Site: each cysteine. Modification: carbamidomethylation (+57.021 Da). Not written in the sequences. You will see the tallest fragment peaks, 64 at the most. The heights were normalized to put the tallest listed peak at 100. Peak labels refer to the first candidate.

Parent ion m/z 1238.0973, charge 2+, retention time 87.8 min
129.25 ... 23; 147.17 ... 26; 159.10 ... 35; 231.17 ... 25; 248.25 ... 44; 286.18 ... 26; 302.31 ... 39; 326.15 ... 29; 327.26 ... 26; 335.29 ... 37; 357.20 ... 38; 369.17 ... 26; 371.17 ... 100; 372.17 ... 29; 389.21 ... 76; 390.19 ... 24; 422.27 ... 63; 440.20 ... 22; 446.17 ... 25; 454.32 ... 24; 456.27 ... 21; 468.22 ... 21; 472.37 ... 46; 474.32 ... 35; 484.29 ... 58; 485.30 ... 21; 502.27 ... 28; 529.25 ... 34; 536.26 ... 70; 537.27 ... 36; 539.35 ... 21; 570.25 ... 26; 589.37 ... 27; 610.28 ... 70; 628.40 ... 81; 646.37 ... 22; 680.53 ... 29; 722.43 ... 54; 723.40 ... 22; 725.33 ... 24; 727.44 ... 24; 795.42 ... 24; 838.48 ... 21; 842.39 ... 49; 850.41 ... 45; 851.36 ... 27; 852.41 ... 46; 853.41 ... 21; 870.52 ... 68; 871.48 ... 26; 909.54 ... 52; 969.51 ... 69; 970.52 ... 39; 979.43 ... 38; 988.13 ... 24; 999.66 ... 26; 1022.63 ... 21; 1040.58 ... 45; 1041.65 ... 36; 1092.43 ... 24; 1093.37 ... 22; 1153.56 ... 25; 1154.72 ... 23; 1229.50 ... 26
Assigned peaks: [(147.17, "y1"), (248.25, "y2"), (335.29, "y3"), (422.27, "y4"), (536.26, "y5"), (722.43, "y6"), (850.41, "y8"), (979.43, "y9"), (231.17, "b2"), (302.31, "b3"), (389.21, "b4"), (502.27, "b5"), (589.37, "b6"), (646.37, "b7"), (870.52, "b9"), (969.51, "b10"), (1040.58, "b11"), (1153.56, "b12"), (129.25, "y1-18"), (371.17, "b4-18"), (484.29, "b5-18"), (628.40, "b7-18"), (852.41, "b9-18"), (1022.63, "b11-18"), (474.32, "a5"), (159.10, "imm W"), (372.17, "b4-18 isotope"), (390.19, "b4 isotope"), (485.30, "b5-18 isotope"), (723.40, "y6 isotope"), (851.36, "y8 isotope"), (853.41, "b9-18 isotope"), (871.48, "b9 isotope"), (970.52, "b10 isotope"), (1041.65, "b11 isotope"), (1154.72, "b12 isotope")]
Assignment: [Delta:H(2)C(2)]-FGASISGSHVAIDDIEGAWNSSTK
P(correct): 85%
Competing matches: another sequence or form - 15%
Calculated monoisotopic mass: 2474.1714 Da
Precursor mass error: +3.5 ppm

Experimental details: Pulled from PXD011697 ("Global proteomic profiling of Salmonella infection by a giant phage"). The sample was sourced from Salmonella phage SPN3US. The study asks whether mass spectrometry can characterise the proteome of the giant Salmonella phage SPN3US during liquid infection of Salmonella Typhimurium. Cultures were infected with phage or mock-infected with buffer and sampled at several time points after infection. Whole-cell proteins were separated by SDS-PAGE and each lane was cut into slices for LC-MS/MS. Sample conditions: material: cells; medium: M9CA medium with glucose. Protease: trypsin. Recorded on Orbitrap Fusion Lumos. Fragment tolerance: 0.5 m/z.